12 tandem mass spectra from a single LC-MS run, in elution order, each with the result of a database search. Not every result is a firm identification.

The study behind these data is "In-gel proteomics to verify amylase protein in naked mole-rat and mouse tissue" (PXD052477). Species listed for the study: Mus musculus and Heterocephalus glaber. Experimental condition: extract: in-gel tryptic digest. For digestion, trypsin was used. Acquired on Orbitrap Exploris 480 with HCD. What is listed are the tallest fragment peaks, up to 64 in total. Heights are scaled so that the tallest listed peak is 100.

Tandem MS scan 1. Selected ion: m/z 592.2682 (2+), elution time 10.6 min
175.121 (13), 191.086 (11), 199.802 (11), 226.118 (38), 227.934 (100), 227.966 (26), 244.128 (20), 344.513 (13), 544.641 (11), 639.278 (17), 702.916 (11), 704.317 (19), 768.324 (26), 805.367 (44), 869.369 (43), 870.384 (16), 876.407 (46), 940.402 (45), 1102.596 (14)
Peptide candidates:
#1 GSVATEM(ox)STER [high]
Cleavages seen: 5 of 10
Stretches of unproven order: G1-V3, M7-E10
Assigned peaks: 175.121 y1+ | 226.118 b3-H2O+ | 244.128 b3+ | 639.278 y5+ | 768.324 y6+ | 805.367 y7-CH4SO+ | 869.369 y7+ | 876.407 y8-CH4SO+ | 940.402 y8+

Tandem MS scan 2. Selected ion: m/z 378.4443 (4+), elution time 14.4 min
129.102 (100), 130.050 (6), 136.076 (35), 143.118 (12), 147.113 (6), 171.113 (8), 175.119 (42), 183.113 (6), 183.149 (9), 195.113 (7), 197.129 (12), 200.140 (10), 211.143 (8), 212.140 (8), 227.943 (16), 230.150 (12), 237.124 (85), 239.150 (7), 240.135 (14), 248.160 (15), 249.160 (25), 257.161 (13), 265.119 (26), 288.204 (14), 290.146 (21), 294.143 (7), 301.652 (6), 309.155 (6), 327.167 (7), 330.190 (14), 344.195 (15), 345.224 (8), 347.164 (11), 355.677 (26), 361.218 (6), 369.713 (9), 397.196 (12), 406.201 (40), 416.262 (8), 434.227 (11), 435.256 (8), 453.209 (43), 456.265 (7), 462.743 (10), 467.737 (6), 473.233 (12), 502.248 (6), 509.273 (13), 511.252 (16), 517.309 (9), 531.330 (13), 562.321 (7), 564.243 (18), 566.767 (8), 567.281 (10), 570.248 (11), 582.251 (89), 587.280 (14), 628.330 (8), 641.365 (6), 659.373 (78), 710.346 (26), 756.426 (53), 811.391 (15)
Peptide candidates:
#1 KQSENLTKEYDR [high]
Cleavages seen: 10 of 11
Protein: B-cell receptor-associated protein (Bcap31, A0AAX6SFM9)
Stretches of unproven order: K1-Q2
Assigned peaks: 136.076 imm(Y) | 175.119 y1+ | 212.140 internal TK-H2O | 230.150 internal TK | 237.124 b4++ | 239.150 b2-H2O+ | 240.135 b2-NH3+ | 257.161 b2+ | 290.146 y2+ | 294.143 b5++ | 327.167 b3-NH3+ | 344.195 b3+ | 347.164 y5-NH3++ | 355.677 y5++ | 397.196 y6-H2O++ | 406.201 y6++ | 453.209 y3+ | 462.743 y7++ | 473.233 b4+ | 511.252 y8-NH3++ | 564.243 y4-H2O+ | 570.248 b5-NH3+ | 582.251 y4+ | 587.280 b5+ | 710.346 y5+ | 811.391 y6+
Likely co-fragmented peptide: TYIPPKGETK, 3+, precursor 378.55. Ions: 147.113 y1+ | 248.160 y2+ | 265.119 b2+ | 434.227 y4+ | 562.321 y5+ | 659.373 y6+ | 756.426 y7+

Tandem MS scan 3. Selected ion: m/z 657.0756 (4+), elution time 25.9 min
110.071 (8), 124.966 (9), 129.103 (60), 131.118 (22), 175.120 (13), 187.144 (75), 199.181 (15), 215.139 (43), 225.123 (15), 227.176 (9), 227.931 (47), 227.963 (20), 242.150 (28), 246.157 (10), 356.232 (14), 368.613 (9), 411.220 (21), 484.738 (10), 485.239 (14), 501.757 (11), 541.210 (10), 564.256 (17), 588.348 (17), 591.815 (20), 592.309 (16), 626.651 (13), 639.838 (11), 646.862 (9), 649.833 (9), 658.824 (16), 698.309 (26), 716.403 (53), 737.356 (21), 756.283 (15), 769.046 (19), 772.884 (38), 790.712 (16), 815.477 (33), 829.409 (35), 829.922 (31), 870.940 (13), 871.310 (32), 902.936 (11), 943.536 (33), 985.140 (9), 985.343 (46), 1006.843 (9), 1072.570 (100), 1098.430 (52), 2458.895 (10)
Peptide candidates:
#1 AGKVEAQHM(ox)LASAPTDRNLC(cam)HFR [fairly high]
Cleavages seen: 7 of 22
Protein: Pyrroline-5-carboxylate reductase 3 (Pycr3, G5AWF2)
Stretches of unproven order: A1-V4, E5-H8, S12-D16, R17-F22
Assigned peaks: 110.071 imm(H) | 175.120 y1+ | 356.232 b4+ | 411.220 b8++ | 484.738 b9++ | 501.757 y7++ | 737.356 y12++ | 772.884 y13++ | 829.409 y14++ | 870.940 y15-CH4SO++ | 902.936 y15++

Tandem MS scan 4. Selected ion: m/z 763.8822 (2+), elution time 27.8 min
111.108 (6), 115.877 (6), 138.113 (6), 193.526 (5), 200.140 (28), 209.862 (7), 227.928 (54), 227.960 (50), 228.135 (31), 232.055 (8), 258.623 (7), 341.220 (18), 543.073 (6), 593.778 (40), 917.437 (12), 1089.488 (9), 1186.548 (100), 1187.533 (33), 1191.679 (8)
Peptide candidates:
#1 NLIPGDSQQEAQAR [fairly high]
Cleavages seen: 3 of 13
Stretches of unproven order: N1-L2, G5-R14
Assigned peaks: 200.140 a2+ | 228.135 b2+ | 341.220 b3+ | 593.778 y11++ | 1089.488 y10+ | 1186.548 y11+

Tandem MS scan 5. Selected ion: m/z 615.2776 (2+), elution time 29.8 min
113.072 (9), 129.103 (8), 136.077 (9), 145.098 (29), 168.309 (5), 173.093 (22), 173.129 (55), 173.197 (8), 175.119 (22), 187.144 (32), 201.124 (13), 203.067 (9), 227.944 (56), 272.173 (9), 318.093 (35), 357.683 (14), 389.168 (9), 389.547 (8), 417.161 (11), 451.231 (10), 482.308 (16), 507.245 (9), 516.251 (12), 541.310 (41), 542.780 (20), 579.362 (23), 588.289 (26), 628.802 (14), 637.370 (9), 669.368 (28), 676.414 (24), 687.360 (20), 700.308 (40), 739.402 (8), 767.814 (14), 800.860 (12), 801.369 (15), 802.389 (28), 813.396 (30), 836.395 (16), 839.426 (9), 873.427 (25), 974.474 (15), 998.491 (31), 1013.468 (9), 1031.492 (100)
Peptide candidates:
#1 SDDVIMSSGYR [high]
Cleavages seen: 5 of 10
Protein: medium-chain acyl-CoA ligase (Acsm1, A0AAX6PPW5)
Stretches of unproven order: S1-D2, M6-Y10
Assigned peaks: 136.077 imm(Y) | 175.119 y1+ | 203.067 b2+ | 318.093 b3+ | 389.168 a4+ | 417.161 b4+ | 700.308 y6+ | 813.396 y7+

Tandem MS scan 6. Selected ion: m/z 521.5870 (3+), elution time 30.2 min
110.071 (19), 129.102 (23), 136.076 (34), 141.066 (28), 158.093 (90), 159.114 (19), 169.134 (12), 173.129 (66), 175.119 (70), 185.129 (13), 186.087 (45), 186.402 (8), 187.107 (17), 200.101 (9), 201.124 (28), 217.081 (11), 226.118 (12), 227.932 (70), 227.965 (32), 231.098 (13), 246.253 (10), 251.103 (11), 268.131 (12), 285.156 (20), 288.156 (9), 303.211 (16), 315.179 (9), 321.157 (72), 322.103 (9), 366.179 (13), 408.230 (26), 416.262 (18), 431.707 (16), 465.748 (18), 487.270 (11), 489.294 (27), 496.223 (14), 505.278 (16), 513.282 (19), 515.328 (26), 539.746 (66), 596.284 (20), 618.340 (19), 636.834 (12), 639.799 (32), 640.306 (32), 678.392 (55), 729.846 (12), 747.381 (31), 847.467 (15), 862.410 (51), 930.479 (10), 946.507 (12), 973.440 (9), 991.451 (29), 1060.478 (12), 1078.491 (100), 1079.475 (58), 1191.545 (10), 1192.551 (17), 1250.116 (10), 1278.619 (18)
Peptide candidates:
#1 NAVSLSEDEEWKR [high]
Cleavages seen: 11 of 12
Stretches of unproven order: N1-A2
Assigned peaks: 158.093 a2+ | 159.114 internal VS-CO | 173.129 internal SL-CO | 175.119 y1+ | 186.087 b2+ | 187.107 internal VS | 201.124 internal SL | 217.081 internal SE | 268.131 b3-NH3+ | 285.156 b3+ | 288.156 internal SLS | 303.211 y2+ | 431.707 y6++ | 489.294 y3+ | 496.223 y7++ | 539.746 y8++ | 596.284 y9++ | 618.340 y4+ | 639.799 y10++ | 640.306 y10++ isotope | 747.381 y5+ | 862.410 y6+ | 973.440 y7-H2O+ | 991.451 y7+ | 1060.478 y8-H2O+ | 1078.491 y8+ | 1191.545 y9+ | 1278.619 y10+
Likely co-fragmented peptide: YKTQIDHYVGIAR, 3+, precursor 521.95. Ions: 416.262 y4+ | 515.328 y5+ | 678.392 y6+ | 930.479 y8+

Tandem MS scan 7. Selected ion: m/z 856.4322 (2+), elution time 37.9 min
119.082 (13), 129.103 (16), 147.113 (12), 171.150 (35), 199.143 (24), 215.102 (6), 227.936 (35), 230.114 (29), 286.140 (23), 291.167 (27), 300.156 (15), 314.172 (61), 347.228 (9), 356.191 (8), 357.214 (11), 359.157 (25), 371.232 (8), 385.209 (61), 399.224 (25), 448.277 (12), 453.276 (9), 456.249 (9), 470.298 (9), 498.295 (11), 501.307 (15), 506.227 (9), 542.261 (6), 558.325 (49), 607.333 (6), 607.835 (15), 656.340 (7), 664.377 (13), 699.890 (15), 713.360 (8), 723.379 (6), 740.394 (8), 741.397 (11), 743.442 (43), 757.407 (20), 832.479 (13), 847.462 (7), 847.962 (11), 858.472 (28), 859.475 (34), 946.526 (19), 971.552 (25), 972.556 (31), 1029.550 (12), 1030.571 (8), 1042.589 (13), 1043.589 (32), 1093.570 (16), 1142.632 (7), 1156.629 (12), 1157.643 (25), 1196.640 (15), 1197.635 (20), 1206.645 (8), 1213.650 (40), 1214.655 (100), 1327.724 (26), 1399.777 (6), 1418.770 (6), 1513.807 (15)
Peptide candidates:
#1 TQEFIM(ox)NSPTVTSIK [fairly high]
Cleavages seen: 9 of 14
Stretches of unproven order: T1-Q2, S8-V11, S13-I14
Assigned peaks: 129.103 y1-H2O+ | 147.113 y1+ | 230.114 b2+ | 347.228 y3+ | 359.157 b3+ | 448.277 y4+ | 506.227 b4+ | 832.479 y8+ | 946.526 y9+ | 1093.570 y10+ | 1206.645 y11+

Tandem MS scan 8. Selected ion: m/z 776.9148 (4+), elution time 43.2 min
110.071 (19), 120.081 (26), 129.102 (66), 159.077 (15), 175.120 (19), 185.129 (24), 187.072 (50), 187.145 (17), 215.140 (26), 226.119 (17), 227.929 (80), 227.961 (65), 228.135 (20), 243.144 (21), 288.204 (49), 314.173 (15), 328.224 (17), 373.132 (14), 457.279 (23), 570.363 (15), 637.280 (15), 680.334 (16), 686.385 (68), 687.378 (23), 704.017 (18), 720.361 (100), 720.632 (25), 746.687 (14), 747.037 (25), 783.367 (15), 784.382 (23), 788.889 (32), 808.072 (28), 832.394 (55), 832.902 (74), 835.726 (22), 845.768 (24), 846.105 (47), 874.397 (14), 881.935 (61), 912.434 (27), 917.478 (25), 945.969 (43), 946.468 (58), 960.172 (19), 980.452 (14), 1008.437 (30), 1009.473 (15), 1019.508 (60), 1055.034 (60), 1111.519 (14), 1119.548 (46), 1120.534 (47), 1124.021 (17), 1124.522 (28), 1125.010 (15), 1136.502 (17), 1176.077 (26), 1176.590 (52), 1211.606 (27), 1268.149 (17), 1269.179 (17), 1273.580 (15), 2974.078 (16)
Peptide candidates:
#1 INKTLLALEAFQVSHPC(cam)RQPDTPAELR [high]
Cleavages seen: 14 of 26
Stretches of unproven order: I1-N2, K3-T4, E9-A10, V13-S14, P16-D21, T22-E25
Assigned peaks: 110.071 imm(H) | 120.081 imm(F) | 175.120 y1+ | 185.129 internal LA | 187.145 internal TL-CO | 215.140 internal TL | 226.119 internal QP | 228.135 b2+ | 288.204 y2+ | 314.173 internal ALE | 328.224 internal TLL | 457.279 b4+ | 570.363 b5+ | 686.385 y6+ | 720.361 y12++ | 788.889 y13++ | 808.072 y21+++ | 845.768 y22+++ | 846.105 y22+++ isotope | 881.935 y15++ | 945.969 y16++ | 946.468 y16++ isotope | 1019.508 y17++ | 1119.548 y19++ | 1176.077 y20++ | 1211.606 y21++ | 1268.149 y22++

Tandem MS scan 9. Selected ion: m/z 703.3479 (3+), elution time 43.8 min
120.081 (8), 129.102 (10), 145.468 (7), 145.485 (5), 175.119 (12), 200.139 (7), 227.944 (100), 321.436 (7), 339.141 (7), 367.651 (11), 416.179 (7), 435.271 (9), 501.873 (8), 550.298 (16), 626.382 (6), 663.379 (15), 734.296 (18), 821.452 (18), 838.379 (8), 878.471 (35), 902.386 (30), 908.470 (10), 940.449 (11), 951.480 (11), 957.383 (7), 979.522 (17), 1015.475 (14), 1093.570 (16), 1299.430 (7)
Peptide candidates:
#1 M(ox)RPM(ox)EGPALNTGSALDFIR [high]
Cleavages seen: 12 of 18
Stretches of unproven order: M1-E5, S13-A14, F17-I18
Assigned peaks: 120.081 imm(F) | 175.119 y1+ | 339.141 b5++ | 367.651 b6++ | 416.179 b7++ | 435.271 y3+ | 550.298 y4+ | 663.379 y5+ | 734.296 b6+ | 821.452 y7+ | 878.471 y8+ | 902.386 b8+ | 979.522 y9+ | 1015.475 b9+ | 1093.570 y10+

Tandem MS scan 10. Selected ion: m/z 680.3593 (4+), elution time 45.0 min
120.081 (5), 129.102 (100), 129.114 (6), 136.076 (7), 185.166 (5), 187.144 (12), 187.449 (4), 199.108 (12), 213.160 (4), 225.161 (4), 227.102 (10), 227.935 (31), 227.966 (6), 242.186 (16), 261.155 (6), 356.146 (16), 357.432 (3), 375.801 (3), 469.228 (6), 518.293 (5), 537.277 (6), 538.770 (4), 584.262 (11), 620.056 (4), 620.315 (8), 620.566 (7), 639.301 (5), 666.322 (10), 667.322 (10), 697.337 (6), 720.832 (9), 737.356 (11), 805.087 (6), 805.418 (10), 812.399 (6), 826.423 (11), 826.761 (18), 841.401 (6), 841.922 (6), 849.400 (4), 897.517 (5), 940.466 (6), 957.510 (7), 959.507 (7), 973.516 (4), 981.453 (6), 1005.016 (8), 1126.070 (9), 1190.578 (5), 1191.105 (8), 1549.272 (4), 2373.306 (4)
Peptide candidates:
#1 LKPEEIDLVLKYSSYQFM(ox)KENK [high]
Cleavages seen: 11 of 21
Stretches of unproven order: L1-K2, E5-I6, D7-V9, L10-K11, S13-Y15, F17-M18, K19-E20, N21-K22
Assigned peaks: 120.081 imm(F) | 129.102 y1-H2O+ | 136.076 imm(Y) | 225.161 b2-NH3+ | 242.186 b2+ | 261.155 y2+ | 356.146 internal PEE | 469.228 internal PEEI | 518.293 y4+ | 639.301 y10++ | 697.337 internal PEEIDL | 720.832 y11++ | 812.399 y6+ | 826.423 y20+++ | 826.761 y20+++ isotope | 841.401 y13++ | 940.466 y7+ | 1005.016 y16++ | 1126.070 y18++ | 1190.578 y19++

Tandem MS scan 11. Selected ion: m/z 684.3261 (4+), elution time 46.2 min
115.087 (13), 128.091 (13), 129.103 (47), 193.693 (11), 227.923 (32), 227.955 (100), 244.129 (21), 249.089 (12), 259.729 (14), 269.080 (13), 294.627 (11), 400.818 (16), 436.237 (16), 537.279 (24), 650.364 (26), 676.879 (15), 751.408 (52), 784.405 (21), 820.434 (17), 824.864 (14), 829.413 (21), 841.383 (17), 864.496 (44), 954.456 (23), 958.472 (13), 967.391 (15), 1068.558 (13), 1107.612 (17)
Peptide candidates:
#1 M(ox)TAM(ox)DNASKNASEMIDKLTLTFNR [medium]
#2 M(ox)TAMDNASKNASEM(ox)IDKLTLTFNR [very low]
Assigned peaks, taking the likeliest candidate: 249.089 b2+ | 436.237 y3+ | 537.279 y4+ | 650.364 y5+ | 751.408 y6+ | 784.405 y13++ | 829.413 y22+++ | 864.496 y7+ | 1068.558 y19-NH3++ | 1107.612 y9+

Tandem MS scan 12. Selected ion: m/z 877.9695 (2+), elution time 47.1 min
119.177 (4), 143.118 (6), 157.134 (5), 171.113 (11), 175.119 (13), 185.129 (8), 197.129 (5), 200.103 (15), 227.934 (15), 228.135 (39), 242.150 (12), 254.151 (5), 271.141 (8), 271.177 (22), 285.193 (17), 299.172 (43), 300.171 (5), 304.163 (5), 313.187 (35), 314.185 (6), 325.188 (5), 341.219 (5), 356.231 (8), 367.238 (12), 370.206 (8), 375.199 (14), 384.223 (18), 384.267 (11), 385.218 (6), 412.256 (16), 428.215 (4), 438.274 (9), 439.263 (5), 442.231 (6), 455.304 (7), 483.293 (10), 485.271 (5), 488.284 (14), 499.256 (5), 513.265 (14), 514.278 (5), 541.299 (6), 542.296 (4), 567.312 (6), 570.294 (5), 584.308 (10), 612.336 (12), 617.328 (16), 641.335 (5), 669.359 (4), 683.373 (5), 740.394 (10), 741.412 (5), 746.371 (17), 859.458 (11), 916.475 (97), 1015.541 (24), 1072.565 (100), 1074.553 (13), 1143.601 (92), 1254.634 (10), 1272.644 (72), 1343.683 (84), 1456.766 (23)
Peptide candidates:
#1 VAGALAEAGVGLEEIAER [high]
Cleavages seen: 16 of 17
Stretches of unproven order: V1-A2
Assigned peaks: 143.118 a2+ | 157.134 internal AL-CO | 171.113 b2+ | 175.119 y1+ | 185.129 internal AL | 200.103 internal AGA | 228.135 b3+ | 242.150 internal GAL | 271.177 a4+ | 299.172 b4+ | 304.163 y2+ | 313.187 internal AGAL | 375.199 y3+ | 412.256 b5+ | 483.293 b6+ | 488.284 y4+ | 612.336 b7+ | 617.328 y5+ | 683.373 b8+ | 740.394 b9+ | 746.371 y6+ | 859.458 y7+ | 916.475 y8+ | 1015.541 y9+ | 1072.565 y10+ | 1143.601 y11+ | 1254.634 y12-H2O+ | 1272.644 y12+ | 1343.683 y13+ | 1456.766 y14+